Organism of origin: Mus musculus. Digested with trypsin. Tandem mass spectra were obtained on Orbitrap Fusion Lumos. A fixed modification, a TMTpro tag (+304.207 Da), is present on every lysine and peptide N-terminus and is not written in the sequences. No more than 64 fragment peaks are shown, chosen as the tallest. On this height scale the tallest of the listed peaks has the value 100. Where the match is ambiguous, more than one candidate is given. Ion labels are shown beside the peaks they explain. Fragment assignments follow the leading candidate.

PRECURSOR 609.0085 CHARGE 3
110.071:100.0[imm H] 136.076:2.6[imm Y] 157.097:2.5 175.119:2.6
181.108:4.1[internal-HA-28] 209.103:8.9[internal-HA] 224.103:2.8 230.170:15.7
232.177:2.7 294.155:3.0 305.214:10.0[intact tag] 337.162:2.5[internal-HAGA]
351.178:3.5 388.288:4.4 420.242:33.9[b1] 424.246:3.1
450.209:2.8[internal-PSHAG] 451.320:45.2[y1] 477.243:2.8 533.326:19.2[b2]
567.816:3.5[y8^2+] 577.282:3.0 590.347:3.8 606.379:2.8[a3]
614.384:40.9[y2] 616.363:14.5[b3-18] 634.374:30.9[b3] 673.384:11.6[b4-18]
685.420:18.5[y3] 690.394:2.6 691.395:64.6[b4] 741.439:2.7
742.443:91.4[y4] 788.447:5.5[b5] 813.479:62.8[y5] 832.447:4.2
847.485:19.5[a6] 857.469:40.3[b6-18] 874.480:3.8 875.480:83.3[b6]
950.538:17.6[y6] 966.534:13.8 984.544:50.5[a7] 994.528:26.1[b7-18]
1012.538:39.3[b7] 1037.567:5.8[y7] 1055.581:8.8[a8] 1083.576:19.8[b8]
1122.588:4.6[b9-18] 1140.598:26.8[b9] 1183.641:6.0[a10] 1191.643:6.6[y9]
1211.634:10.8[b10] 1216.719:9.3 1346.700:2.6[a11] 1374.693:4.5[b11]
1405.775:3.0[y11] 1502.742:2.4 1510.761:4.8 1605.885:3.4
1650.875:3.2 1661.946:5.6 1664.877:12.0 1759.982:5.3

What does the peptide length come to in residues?
12 residues in total.

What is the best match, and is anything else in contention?
DLTGPSHAGAYK
Certainty: very high

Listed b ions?
b1, b2, b3, b4, b5, b6, b7, b8, b9, b10 and b11.

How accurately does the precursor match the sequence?
Against the calculated m/z of 609.0082, the error is +0.5 ppm.

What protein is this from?
D-glutamate cyclase, mitochondrial (Dglucy, Q8BH86), residues 138 to 149.